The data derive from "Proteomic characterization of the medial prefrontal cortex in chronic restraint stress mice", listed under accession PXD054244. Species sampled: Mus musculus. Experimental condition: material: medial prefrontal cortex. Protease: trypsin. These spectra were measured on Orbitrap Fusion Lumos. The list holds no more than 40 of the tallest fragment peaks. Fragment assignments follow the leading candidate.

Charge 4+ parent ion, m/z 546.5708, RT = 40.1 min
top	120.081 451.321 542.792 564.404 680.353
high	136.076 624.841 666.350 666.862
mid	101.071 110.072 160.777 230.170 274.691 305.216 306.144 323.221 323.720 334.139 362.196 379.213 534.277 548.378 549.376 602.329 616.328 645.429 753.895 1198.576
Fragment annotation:
101.07  imm(Q)
110.07  imm(H)
120.08  imm(F)
305.22  whole tag
362.20  b6+++
451.32  y1
534.28  b6-NH3++
542.79  b6++
564.40  y2
616.33  b7++
680.35  b8++
753.90  b9++
Sequence: [+304.2071]-IHREEDFQFILK[+304.2071]
Estimated confidence: very high
Cleavages seen: 6 of 11 | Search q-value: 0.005 | Protein: Protein HID1 (Hid1, Q8R1F6) | Location: 332-343 | Stretches of unproven order: I1-D6